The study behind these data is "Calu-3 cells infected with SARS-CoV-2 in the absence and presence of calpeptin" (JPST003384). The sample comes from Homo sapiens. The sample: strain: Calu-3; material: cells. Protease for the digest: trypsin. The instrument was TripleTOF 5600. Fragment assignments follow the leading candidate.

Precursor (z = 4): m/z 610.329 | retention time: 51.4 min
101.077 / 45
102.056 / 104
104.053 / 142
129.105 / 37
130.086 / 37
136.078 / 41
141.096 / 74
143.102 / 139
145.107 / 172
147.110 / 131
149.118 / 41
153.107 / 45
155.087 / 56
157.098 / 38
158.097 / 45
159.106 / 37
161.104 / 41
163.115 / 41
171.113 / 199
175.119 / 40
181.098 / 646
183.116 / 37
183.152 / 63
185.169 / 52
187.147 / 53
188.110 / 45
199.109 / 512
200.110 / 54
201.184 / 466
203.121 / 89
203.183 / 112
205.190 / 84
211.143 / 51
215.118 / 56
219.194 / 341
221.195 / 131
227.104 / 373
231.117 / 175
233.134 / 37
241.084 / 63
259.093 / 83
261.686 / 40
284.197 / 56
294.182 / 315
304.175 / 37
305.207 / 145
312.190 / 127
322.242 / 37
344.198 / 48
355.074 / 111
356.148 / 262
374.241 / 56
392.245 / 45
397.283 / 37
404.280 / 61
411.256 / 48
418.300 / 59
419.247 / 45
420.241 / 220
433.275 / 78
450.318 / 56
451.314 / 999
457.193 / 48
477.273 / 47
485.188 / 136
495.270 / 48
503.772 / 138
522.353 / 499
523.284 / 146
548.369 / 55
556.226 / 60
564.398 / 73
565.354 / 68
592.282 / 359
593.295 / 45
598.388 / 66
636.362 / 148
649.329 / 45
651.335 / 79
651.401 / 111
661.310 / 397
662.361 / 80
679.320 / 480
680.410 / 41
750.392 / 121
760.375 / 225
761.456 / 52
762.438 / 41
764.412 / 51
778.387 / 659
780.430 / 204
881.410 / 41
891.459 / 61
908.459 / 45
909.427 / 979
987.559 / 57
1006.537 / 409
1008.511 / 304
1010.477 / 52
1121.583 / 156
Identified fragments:
  451.314 y1 +K[iTRAQ8plex]
  522.353 y2 +A
  261.686 y2²⁺
  651.401 y3 +E
  780.430 y4 +E
  1006.537 y6 +PE
  503.772 y6²⁺
  420.241 b1 +[iTRAQ8plex]-D
  592.282 b3 +GD
  679.320 b4 +S
  778.387 b5 +V
  909.427 b6 +M
  1008.511 b7 +V
  1121.583 b8 +L
  762.438 y4-H2O
  891.459 y5-H2O
  661.310 b4-H2O
  760.375 b5-H2O
  392.245 a1
  750.392 a5
  171.113 PT-CO internal
  181.098 PT-H2O internal
  199.109 PT internal
  203.121 VM-CO internal
  211.143 LP internal
  227.104 PE internal
  231.117 VM internal
  241.084 EE-H2O internal
  259.093 EE internal
  294.182 LPT-H2O internal
  312.190 LPT internal
  344.198 MVL internal
  356.148 PEE internal
  485.188 PEEE internal
  556.226 PEEEA internal
  102.056 imm E
  104.053 imm M
First choice: [iTRAQ8plex]-DGDSVMVLPTIPEEEAK[iTRAQ8plex]
Match confidence: very high, 99%
PTMs: an iTRAQ 8-plex tag on the N-terminus and an iTRAQ 8-plex tag on K17; Calculated mass: 2437.2872 Da; Intensity explained: 68%; Bonds covered: 12 of 16; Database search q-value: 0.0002; Precursor neutral mass: 2437.287 Da; Residues whose order the peaks leave open: G2-D3, P9-I11, P12-E13